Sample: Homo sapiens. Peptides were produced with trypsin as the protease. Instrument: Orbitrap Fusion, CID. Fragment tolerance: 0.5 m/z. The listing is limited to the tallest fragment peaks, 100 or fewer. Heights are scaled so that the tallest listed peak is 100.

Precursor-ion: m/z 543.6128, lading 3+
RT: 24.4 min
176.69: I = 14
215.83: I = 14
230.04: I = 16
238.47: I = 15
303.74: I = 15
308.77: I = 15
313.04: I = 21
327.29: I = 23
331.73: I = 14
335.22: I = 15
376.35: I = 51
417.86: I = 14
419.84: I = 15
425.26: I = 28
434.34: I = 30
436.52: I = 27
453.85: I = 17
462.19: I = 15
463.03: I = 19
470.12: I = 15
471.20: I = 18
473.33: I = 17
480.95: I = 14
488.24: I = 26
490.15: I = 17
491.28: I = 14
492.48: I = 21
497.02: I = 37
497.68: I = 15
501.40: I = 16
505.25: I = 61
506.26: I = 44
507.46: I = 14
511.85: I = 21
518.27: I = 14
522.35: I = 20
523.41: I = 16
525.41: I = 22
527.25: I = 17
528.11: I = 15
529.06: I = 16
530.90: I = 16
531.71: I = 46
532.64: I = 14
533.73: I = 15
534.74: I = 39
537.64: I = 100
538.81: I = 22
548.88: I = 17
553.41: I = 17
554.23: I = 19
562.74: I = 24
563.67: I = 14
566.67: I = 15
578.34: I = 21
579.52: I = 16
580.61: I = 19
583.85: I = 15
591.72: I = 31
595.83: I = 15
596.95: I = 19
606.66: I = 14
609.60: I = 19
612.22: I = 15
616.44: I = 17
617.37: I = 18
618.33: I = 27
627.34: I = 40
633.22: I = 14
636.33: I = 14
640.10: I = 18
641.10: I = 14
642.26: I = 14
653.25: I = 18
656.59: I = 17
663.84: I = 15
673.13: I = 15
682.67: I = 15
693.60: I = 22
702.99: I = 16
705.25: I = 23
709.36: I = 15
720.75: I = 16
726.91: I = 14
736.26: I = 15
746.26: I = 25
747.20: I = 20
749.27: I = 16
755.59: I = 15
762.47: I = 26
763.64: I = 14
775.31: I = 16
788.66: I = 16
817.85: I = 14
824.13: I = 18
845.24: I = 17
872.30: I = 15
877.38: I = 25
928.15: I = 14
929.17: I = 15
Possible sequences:
#1 HSQYHVDGSLEK[+229.1629] (confidence 99%)
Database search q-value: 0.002 | Protein: Serine/threonine-protein phosphatase PGAM5, mitochondrial (PGAM5, Q96HS1) | Taxon: Homo sapiens | Observed mass: 1627.817 Da
Peak assignments: 376.35 [y1+ +K[+229.1629]], 505.25 [y2+ +E], 618.33 [y3+ +L], 705.25 [y4+ +S], 762.47 [y5+ +G], 877.38 [y6+ +D], 702.99 [y10++], 653.25 [b5+], 434.34 [b7++ +VD], 562.74 [b10++ +GSL], 627.34 [b11++ +E], 537.64 [precursor-H2O+++], 763.64 [y5+ M+1]